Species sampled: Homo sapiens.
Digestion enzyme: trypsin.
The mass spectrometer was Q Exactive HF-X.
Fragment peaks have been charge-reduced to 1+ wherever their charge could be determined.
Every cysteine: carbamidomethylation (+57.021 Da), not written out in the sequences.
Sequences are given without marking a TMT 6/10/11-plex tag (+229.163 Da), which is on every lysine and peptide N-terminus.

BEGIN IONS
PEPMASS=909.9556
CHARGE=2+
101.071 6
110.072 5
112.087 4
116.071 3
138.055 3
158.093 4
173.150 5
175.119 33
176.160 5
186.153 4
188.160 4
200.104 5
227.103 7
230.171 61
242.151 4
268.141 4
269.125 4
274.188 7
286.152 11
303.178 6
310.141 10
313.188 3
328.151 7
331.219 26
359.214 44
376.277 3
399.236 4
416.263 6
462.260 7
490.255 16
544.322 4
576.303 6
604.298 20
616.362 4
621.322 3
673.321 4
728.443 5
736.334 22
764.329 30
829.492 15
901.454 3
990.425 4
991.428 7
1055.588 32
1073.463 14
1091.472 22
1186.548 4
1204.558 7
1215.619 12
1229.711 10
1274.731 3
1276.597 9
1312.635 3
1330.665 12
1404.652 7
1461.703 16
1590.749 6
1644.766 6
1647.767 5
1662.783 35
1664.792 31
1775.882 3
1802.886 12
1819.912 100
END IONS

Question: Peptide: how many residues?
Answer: It has 13 residues.

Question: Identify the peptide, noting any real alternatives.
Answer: EMNCPETIAQIQR
Confidence: near certain, 99%

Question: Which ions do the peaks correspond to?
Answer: y1 = 175.119; y2 = 303.178; y3 = 416.263; y4 = 544.322; y6 = 728.443; y7 = 829.492; y9 = 1055.588; y10 = 1215.619; b1 = 359.214; b2 = 490.255; b3 = 604.298; b4 = 764.329; b6 = 990.425; b7 = 1091.472; b8 = 1204.558; y1-NH3 = 158.093; y2-NH3 = 286.152; y3-NH3 = 399.236; y11-NH3 = 1312.635; b7-H2O = 1073.463; b8-H2O = 1186.548; a1 = 331.219; a2 = 462.260; a3 = 576.303; a4 = 736.334; AQ internal = 200.104; PE internal = 227.103; QI internal = 242.151; PET-H2O internal = 310.141; IAQ internal = 313.188; PET internal = 328.151; imm(Q) = 101.071; imm(R-NH3) = 112.087; cleaved tag = 230.171

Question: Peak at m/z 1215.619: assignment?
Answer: mz=1215.619; ion=y10; description=the last 10 residues (CPETIAQIQR), charge 1+

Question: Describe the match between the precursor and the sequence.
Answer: m/z calculated: 909.9556. Resulting error: 0.0 ppm.

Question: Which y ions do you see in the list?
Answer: y1, y2, y3, y4, y6, y7, y9 and y10.